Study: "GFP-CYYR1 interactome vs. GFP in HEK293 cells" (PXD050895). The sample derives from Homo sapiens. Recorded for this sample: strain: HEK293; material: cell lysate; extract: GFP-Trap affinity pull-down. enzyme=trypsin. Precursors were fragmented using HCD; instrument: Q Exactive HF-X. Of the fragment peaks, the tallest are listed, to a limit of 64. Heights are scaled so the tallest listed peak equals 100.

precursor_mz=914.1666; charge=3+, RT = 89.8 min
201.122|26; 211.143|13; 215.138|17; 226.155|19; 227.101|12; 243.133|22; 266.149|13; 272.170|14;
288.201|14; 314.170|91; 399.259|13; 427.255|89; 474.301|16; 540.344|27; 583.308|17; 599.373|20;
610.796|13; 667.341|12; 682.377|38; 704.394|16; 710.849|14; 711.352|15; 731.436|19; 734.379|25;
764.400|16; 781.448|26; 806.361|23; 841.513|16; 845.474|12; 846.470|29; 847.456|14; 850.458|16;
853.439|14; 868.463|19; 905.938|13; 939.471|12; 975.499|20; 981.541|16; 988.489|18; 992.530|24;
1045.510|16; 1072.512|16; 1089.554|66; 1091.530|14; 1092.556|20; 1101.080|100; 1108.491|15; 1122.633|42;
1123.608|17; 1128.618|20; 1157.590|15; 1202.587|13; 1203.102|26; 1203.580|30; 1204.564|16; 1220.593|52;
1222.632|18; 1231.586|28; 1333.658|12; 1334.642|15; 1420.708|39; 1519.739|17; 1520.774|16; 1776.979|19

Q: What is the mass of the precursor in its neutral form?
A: With 1.00728 as the proton mass, (m/z − 1.00728) × 3 = 2739.478 Da.

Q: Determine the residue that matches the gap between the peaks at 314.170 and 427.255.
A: gap=113.085; residue=leucine or isoleucine (L/I); residue mass=113.084

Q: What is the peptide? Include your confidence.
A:
1. ALELLPKVEEVVSLMNEDEKTVVR | 99%

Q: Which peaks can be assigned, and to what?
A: internal SL = 201.122, internal LP = 211.143, internal LE-CO = 215.138, internal PK = 226.155, internal LE = 243.133, b3 = 314.170, a4 = 399.259, b4 = 427.255, y4 = 474.301, b5 = 540.344, internal PKVEE = 583.308, y10++ = 610.796, y11++ = 667.341, internal PKVEEV = 682.377, b13++ = 704.394, y12++ = 710.849, y12++ iso1 = 711.352, y6 = 731.436, y7 = 846.470, y8 = 975.499, y17++ = 988.489, y9-NH3 = 1072.512, y9 = 1089.554, y19-NH3++ = 1092.556, y19++ = 1101.080, b10 = 1122.633, y10-H2O = 1202.587, y10-NH3 = 1203.580, y10 = 1220.593, y11 = 1333.658, y12 = 1420.708

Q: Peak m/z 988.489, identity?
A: That peak, m/z 988.489, is y17++: the last 17 residues (VEEVVSLMNEDEKTVVR), charge 2+.

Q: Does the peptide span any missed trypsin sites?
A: The enzyme failed to cut after K7 and K20, giving a count of 2.